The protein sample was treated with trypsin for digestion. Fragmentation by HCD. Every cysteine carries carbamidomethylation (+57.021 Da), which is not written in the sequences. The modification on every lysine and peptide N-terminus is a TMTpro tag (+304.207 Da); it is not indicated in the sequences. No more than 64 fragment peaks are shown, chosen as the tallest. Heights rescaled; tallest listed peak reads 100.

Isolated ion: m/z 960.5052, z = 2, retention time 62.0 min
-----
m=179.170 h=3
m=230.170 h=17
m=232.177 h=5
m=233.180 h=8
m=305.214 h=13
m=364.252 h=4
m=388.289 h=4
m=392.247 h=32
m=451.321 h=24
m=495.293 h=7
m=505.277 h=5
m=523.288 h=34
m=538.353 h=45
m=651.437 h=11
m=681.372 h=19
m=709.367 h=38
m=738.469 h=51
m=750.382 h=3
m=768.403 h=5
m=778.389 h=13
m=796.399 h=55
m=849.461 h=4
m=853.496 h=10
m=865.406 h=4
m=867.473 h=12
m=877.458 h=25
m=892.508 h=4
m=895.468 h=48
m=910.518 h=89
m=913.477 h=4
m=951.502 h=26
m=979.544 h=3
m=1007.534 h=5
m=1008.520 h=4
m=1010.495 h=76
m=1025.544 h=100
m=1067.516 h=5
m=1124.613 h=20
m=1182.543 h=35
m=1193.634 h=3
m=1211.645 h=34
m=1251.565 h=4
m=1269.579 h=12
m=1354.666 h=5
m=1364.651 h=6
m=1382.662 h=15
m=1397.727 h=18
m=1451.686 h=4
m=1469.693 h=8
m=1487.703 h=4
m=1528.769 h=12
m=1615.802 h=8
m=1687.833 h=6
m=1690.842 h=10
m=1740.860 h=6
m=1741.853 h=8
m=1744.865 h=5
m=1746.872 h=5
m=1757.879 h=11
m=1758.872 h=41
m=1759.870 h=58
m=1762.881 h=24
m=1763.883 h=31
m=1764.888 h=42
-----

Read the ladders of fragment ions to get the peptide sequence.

Precursor (2+) at m/z 960.5052: neutral mass 1918.996 Da.

y-ion series, C-terminus onward, starting at 19.018 (water plus a proton):
y1 451.321: +432.303 = K(+304.21)
y2 538.353: +87.032 = S
y3 651.437: +113.084 = L/I
y4 738.469: +87.032 = S
y5 853.496: +115.027 = D
y6 910.518: +57.022 = G
y7 1025.544: +115.026 = a mass that would fit D
y8 1124.613: +99.069 = V
y9 1211.645: +87.032 = S
y10 1397.727: +186.082 = W
y11 1528.769: +131.042 = M
Last y ion to whole peptide (MH+): 391.23 = S with the terminal +304.21

Series: b; read from: N-terminus; start: a proton (1.007):
b1 392.247: +391.240 = S with the terminal +304.21
b2 523.288: +131.041 = M
b3 709.367: +186.079 = W
b4 796.399: +87.032 = S
b5 895.468: +99.069 = V
b6 1010.495: +115.027 = a mass that would fit D
b7 1067.516: +57.021 = G
b8 1182.543: +115.027 = D
b9 1269.579: +87.036 = S
b10 1382.662: +113.083 = L/I
b11 1469.693: +87.031 = S
(MH+ - H2O) less the final b ion: 432.30 = K(+304.21)

Sequence with mass gaps: SMWSV<gap 115.027>GDSLSK. Read L as L or I.

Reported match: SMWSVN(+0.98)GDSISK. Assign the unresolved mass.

115.027 Da is N(+0.98), whose residues add up to 115.027.
The peptide's calculated mass is 1918.996 Da.

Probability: 0.99
Ion assignments: whole tag (305.214), a1 (364.252), b1 (392.247), y1 (451.321), a2 (495.293), b2-H2O (505.277), b2 (523.288), y2 (538.353), y3 (651.437), a3 (681.372), b3 (709.367), y4 (738.469), a4 (768.403), b4-H2O (778.389), b4 (796.399), y5 (853.496), a5 (867.473), b5-H2O (877.458), y6-H2O (892.508), b5 (895.468), y6 (910.518), precursor-H2O++ (951.502), y7-H2O (1007.534), y7-NH3 (1008.520), b6 (1010.495), y7 (1025.544), b7 (1067.516), y8 (1124.613), b8 (1182.543), y9-H2O (1193.634), y9 (1211.645), b9-H2O (1251.565), b9 (1269.579), a10 (1354.666), b10-H2O (1364.651), b10 (1382.662), y10 (1397.727), b11-H2O (1451.686), b11 (1469.693), y11 (1528.769)